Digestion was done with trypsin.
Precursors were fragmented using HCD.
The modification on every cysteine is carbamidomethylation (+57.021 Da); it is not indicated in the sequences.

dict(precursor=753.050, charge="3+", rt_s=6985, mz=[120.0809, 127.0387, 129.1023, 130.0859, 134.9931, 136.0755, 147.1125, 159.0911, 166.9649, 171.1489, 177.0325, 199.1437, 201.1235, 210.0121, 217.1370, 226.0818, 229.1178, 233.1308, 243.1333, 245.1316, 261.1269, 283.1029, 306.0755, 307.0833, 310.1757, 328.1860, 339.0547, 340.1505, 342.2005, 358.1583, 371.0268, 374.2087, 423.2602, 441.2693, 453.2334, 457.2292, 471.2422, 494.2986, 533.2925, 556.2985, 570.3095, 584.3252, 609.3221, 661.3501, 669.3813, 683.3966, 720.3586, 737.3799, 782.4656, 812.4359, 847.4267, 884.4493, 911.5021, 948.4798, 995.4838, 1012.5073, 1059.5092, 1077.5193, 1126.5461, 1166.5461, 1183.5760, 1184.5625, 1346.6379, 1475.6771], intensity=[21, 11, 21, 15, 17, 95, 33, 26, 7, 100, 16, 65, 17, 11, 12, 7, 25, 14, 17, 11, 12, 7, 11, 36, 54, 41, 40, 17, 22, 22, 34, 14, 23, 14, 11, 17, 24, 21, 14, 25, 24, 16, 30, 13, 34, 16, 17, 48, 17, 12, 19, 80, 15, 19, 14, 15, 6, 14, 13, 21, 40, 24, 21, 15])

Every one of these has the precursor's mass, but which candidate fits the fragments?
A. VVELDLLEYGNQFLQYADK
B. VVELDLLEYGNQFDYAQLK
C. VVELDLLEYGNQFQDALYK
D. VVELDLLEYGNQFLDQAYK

Pick C, VVELDLLEYGNQFQDALYK. Matching the b and y ions to the spectrum gives 15 for A, 15 for B, 19 for C and 16 for D.

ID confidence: 99%
Fragment ions: 147.1125 [y1+], 310.1757 [y2+], 423.2602 [y3+], 494.2986 [y4+], 609.3221 [y5+], 737.3799 [y6+], 884.4493 [y7+], 1012.5073 [y8+], 1126.5461 [y9+], 1183.5760 [y10+], 1346.6379 [y11+], 1475.6771 [y12+], 199.1437 [b2+], 328.1860 [b3+], 441.2693 [b4+], 556.2985 [b5+], 669.3813 [b6+], 782.4656 [b7+], 911.5021 [b8+], 129.1023 [y1-H2O+], 130.0859 [y1-NH3+], 720.3586 [y6-NH3+], 995.4838 [y8-NH3+], 1166.5461 [y10-NH3+], 171.1489 [a2+], 201.1235 [VE-CO internal], 229.1178 [VE internal], 243.1333 [EL internal], 340.1505 [ELD-H2O internal], 342.2005 [VEL internal], 358.1583 [ELD internal], 457.2292 [VELD internal], 471.2422 [ELDL internal], 120.0809 [F immonium], 136.0755 [Y immonium]